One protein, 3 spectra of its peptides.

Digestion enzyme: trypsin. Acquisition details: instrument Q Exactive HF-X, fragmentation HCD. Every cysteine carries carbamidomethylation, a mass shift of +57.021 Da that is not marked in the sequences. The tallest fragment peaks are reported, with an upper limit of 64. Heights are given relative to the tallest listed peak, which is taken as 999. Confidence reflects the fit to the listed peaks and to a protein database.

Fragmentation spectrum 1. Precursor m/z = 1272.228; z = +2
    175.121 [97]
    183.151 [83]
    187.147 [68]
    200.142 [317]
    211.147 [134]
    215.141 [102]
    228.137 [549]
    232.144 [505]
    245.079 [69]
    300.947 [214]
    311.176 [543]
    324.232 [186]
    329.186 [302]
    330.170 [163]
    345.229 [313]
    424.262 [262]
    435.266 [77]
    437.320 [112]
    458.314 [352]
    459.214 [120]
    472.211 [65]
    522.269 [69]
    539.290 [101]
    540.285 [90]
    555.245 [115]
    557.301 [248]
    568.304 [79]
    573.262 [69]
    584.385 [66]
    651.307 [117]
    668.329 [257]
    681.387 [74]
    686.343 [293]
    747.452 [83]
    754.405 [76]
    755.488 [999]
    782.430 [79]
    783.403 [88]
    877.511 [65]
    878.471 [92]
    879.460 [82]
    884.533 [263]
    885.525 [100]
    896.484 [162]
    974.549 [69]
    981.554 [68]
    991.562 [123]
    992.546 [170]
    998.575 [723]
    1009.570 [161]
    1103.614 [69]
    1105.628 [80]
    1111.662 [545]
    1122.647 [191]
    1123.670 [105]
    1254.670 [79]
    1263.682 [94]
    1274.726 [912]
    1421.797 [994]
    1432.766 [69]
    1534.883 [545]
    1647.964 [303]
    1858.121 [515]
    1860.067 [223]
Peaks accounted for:
ion	m/z
y1 +R	175.121
y2 +G	232.144
y3 +I	345.229
y4 +I	458.314
y7 +PSI	755.488
y8 +E	884.533
y9 +N	998.575
y10 +I	1111.662
y11 +Y	1274.726
y12 +F	1421.797
y13 +L	1534.883
y14 +L	1647.964
y16 +PI	1858.121
b2 +NL	228.137
b3 +T	329.186
b5 +LD	557.301
b6 +E	686.343
b7 +P	783.403
b8 +I	896.484
b9 +L	1009.570
b10 +L	1122.647
y9-NH3	981.554
b3-H2O	311.176
b4-H2O	424.262
b5-H2O	539.290
b6-H2O	668.329
b8-H2O	878.471
b8-NH3	879.460
b9-H2O	991.562
b9-NH3	992.546
b10-NH3	1105.628
a2	200.142
internal PI-CO	183.151
internal LT-CO	187.147
internal PI	211.147
internal LT	215.141
internal DE	245.079
internal PIL	324.232
internal TLD	330.170
internal PILL	437.320
internal TLDE	459.214
internal PILLF	584.385
internal PILLFY	747.452
Proposed peptides:
  NLTLDEPILLFYINEPSIIIGR 99%

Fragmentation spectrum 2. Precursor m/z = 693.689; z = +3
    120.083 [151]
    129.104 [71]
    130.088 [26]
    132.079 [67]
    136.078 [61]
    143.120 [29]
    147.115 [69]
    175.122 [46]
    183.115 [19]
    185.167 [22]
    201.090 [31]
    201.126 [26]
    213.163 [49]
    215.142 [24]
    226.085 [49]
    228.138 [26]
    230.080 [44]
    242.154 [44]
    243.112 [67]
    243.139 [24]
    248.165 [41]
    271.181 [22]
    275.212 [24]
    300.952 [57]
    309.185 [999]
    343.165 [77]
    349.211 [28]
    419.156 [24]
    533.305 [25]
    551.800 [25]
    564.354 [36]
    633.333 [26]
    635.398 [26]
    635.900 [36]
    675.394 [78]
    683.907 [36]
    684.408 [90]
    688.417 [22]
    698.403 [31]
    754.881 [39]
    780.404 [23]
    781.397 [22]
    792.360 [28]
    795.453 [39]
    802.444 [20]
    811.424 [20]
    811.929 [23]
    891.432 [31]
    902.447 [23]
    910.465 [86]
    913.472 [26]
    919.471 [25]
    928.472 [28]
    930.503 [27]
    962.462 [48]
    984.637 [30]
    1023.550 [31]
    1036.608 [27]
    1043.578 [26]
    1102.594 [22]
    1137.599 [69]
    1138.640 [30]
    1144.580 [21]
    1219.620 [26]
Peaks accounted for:
ion	m/z
y1 +K	147.115
y2 +K	275.212
y4 +EE	533.305
y7 +DYV	910.465
y8 +I	1023.550
y9 +N	1137.599
y12^2+ +EEI	754.881
y13^2+ +I	811.424
b2 +NQ	243.112
y1-H2O	129.104
y1-NH3	130.088
b2-NH3	226.085
Imm-Y	136.078
y13^2+ isotope	811.929
Proposed peptides:
  NQNTIEEINIDYVEEKK 99%

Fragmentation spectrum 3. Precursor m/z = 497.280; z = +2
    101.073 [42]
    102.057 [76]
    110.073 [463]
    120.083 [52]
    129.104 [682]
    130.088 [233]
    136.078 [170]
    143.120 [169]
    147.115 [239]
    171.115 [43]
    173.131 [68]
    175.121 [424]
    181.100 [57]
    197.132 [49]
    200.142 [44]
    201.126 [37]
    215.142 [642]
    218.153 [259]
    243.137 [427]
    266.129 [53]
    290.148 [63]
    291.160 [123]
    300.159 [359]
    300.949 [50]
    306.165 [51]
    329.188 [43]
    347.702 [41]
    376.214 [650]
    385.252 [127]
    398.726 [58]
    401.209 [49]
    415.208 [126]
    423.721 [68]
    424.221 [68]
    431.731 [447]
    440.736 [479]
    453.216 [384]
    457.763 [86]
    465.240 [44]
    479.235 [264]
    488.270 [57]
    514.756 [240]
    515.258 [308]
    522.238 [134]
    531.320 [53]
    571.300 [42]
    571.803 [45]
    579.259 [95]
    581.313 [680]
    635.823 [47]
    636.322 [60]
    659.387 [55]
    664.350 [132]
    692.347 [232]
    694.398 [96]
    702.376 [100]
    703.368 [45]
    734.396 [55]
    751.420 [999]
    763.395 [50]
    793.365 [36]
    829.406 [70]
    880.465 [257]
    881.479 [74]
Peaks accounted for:
ion	m/z
y1 +R	175.121
y2 +D	290.148
y3 +Y	453.216
y4 +K	581.313
y4^2+	291.160
y5 +I	694.398
y5^2+	347.702
y6 +G	751.420
y6^2+	376.214
y7 +E	880.465
y7^2+	440.736
b2 +LE	243.137
b3 +G	300.159
y6-NH3	734.396
y7-H2O^2+	431.731
a2	215.142
precursor-H2O^2+	488.270
internal GI-CO	143.120
internal GI	171.115
Imm-E	102.057
Imm-Y	136.078
Proposed peptides:
  LEGIKYDR 99%

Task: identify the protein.
lipoate--protein ligase (RAK27_07330, A0AAW9K2E4, Carnobacterium maltaromaticum).

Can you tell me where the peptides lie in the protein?
NLTLDEPILLFYINEPSIIIGR (25-46), NQNTIEEINIDYVEEKK (47-63), LEGIKYDR (299-306).

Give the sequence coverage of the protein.
That is 47 of 335 residues, so 14%.